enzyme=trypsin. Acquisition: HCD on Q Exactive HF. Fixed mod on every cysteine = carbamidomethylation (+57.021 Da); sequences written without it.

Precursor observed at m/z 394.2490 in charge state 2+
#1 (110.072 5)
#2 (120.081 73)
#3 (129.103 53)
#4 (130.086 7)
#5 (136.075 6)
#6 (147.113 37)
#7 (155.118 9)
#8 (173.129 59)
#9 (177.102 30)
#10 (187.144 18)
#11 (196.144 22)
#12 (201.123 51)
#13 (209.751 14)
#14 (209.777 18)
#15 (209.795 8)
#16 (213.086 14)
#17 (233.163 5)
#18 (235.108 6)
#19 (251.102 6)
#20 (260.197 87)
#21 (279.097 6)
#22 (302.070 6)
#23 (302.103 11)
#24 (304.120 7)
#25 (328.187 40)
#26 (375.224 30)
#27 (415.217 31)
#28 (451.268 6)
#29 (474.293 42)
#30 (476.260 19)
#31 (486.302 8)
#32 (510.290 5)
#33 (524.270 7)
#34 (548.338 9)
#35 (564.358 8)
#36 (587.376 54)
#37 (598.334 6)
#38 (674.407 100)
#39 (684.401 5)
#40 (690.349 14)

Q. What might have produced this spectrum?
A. LSIVDIK 0.99

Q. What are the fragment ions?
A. 129.10 y1-H2O, 130.09 y1-NH3, 147.11 y1, 173.13 a2, 201.12 b2, 260.20 y2, 328.19 IVD internal, 375.22 y3, 415.22 SIVD internal, 474.29 y4, 510.29 b5-H2O, 587.38 y5, 674.41 y6

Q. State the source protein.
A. asparagine synthase (glutamine-hydrolyzing) (BSQ49_09760, A0A3Q8CDM3, Liquorilactobacillus hordei), residues 52 to 58.

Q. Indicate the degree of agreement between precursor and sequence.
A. The calculated m/z is 394.2498, so the error is -2.1 ppm.

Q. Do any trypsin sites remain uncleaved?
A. Missed sites: 0.